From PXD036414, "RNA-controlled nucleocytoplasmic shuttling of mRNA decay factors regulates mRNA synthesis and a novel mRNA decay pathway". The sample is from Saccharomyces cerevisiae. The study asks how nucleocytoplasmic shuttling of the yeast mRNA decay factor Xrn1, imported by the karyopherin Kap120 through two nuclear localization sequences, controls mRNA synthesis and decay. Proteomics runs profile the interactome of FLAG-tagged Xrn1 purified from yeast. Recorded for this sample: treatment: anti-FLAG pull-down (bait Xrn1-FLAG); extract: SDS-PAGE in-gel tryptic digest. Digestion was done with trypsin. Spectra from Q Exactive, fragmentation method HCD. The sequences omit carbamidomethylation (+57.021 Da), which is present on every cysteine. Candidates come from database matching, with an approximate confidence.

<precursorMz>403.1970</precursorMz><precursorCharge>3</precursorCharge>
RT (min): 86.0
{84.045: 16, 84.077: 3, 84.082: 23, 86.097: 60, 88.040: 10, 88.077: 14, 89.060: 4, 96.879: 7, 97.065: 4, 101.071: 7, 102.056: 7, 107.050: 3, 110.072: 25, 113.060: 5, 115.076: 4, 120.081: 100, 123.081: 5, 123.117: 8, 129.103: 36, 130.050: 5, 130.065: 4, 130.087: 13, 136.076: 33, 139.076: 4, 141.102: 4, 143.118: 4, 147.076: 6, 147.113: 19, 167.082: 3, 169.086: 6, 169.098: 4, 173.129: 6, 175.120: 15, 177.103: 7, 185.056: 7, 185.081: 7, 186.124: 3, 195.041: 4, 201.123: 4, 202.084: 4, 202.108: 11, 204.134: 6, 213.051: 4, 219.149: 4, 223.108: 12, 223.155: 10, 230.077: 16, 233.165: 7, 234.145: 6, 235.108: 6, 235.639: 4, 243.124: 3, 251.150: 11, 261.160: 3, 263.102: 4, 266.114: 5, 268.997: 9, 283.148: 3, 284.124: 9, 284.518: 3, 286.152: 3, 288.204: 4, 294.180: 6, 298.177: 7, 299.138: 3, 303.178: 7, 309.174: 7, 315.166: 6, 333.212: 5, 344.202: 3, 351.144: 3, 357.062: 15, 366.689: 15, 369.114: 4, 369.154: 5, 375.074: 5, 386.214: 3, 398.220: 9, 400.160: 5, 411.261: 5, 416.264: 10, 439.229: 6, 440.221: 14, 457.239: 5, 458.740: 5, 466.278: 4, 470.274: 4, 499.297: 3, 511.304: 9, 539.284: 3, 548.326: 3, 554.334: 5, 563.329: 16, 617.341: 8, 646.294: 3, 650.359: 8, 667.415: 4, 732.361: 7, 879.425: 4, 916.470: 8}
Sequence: DNVFDFHVSK - high
Modified residues: none; Formula: C55H78N14O17; Monoisotopic mass: 1206.5669 Da; Intensity explained: 37%; Cleavages seen: 8 of 9; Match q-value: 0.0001; From protein: Retrograde regulation protein 2 (RTG2, P32608); Protein positions: 499-508; Organism: Saccharomyces cerevisiae; Measured neutral mass: 1206.569 Da
Peak labels: {"immonium K-NH3": 84.082, "a1+": 88.040, "immonium H": 110.072, "immonium F": 120.081, "y1-H2O+": 129.103, "y1-NH3+": 130.087, "y1+": 147.113, "a2+": 202.084, "b2-NH3+": 213.051, "b2+": 230.077, "y2+": 234.145, "y4++": 235.639, "y5++": 309.174, "y3+": 333.212, "y6++": 366.689, "int DFH": 400.160, "y7++": 440.221, "y4+": 470.274, "y5+": 617.341, "y6+": 732.361, "y7+": 879.425}